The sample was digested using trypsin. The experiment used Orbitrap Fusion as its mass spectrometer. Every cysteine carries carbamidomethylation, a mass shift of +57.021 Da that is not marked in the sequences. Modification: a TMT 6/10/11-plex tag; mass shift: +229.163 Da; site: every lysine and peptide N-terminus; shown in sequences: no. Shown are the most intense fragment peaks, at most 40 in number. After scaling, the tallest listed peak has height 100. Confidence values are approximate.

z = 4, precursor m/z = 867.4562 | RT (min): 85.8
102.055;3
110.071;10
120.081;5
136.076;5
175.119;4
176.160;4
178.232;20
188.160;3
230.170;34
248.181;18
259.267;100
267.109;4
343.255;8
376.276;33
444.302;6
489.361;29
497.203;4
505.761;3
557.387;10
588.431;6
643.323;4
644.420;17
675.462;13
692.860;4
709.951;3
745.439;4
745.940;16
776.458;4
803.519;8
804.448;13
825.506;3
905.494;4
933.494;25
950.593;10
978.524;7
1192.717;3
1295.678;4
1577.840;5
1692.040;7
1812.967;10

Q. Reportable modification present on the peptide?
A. Yes. Modification(s): oxidation on M7.

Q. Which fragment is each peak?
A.
- y1+, 376.276
- y2+, 489.361
- y3+, 588.431
- y4+, 675.462
- y5+, 803.519
- y6+, 950.593
- y8+, 1192.717
- b1+, 343.255
- b2+, 444.302
- b3+, 557.387
- b4+, 644.420
- b5+, 804.448
- b6+, 933.494
- a5+, 776.458
- a6+, 905.494
- internal EH, 267.109
- internal TEHE, 497.203
- imm. E, 102.055
- imm. H, 110.071
- imm. F, 120.081
- intact tag, 230.170

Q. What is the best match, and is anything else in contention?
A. LTLSCEM(ox)TINSQGQVTEHEIFQSVIK, probability 99%

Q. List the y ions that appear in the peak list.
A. y1, y2, y3, y4, y5, y6 and y8.